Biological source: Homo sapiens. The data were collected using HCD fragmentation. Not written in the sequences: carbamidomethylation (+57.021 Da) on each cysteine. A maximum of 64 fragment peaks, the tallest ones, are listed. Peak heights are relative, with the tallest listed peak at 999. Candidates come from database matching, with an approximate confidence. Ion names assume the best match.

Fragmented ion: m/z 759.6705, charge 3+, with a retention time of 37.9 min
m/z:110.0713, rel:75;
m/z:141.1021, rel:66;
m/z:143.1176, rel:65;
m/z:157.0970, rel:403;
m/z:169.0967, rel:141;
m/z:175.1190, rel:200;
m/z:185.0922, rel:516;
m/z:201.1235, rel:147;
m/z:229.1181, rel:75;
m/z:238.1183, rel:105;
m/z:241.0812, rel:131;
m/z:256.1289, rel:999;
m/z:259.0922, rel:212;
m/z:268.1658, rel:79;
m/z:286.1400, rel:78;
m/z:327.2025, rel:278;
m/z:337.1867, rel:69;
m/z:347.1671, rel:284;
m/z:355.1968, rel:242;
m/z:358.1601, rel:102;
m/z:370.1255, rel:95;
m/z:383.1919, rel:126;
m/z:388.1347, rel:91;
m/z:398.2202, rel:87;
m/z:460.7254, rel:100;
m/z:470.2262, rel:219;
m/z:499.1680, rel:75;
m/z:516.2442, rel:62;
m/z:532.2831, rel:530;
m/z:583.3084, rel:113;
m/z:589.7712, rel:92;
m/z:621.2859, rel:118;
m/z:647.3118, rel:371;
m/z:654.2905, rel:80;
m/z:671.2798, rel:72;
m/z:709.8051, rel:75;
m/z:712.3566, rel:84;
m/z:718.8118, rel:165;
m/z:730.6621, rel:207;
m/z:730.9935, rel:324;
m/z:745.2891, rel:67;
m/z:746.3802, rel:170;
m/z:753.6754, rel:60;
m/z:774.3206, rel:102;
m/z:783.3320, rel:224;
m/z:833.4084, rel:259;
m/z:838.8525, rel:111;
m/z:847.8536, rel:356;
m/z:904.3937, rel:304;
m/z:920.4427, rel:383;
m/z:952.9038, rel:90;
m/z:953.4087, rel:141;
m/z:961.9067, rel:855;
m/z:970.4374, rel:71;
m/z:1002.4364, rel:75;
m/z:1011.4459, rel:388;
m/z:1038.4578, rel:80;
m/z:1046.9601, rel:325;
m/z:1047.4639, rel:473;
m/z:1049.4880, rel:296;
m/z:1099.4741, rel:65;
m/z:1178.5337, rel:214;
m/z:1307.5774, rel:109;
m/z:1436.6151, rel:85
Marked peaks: y1 +R (175.1190); y3 +GD (347.1671); y5 +GK (532.2831); y6 +D (647.3118); y7 +V (746.3802); y8 +S (833.4084); y9 +S (920.4427); y9++ (460.7254); y10 +E (1049.4880); y11 +E (1178.5337); y11++ (589.7712); y12 +E (1307.5774); y12++ (654.2905); y13 +E (1436.6151); y13++ (718.8118); y14++ +E (783.3320); y15++ +E (847.8536); y16++ +L (904.3937); y17++ +D (961.9067); y18++ +V (1011.4459); y19++ +A (1046.9601); y20+++ +P (730.6621); b2 +SP (185.0922); b3 +A (256.1289); b4 +V (355.1968); b5 +D (470.2262); b6 +L (583.3084); b7 +E (712.3566); b9 +EE (970.4374); b10 +E (1099.4741); y10-H2O++ (516.2442); y13-H2O++ (709.8051); y14-H2O++ (774.3206); y15-H2O++ (838.8525); y17-H2O++ (952.9038); y18-H2O++ (1002.4364); y19-NH3++ (1038.4578); b3-H2O (238.1183); b4-H2O (337.1867); a2 (157.0970); a4 (327.2025); precursor-H2O+++ (753.6754); int(PA-CO) (141.1021); int(PA) (169.0967); int(DL-CO) (201.1235); int(DL) (229.1181); int(EE-H2O) (241.0812); int(EE) (259.0922); int(PAV) (268.1658); int(AVD) (286.1400); int(DLE) (358.1601); int(EEE-H2O) (370.1255); int(PAVD) (383.1919); int(EEE) (388.1347); y20+++ isotope (730.9935); y17-H2O++ isotope (953.4087); y19++ isotope (1047.4639)
Shortlist:
1) SPAVDLEEEEEESSVDGKGDR	confident, 99%
Precursor mass error: -1.4 ppm; Cleavages seen: 18 of 20; Source protein: Pleckstrin homology domain-containing family G member 5 (PLEKHG5, O94827); Position in protein: 32-52; Species: Homo sapiens; Measured neutral mass: 2275.990 Da; Order not fixed by the main ion series: G17-K18, G19-D20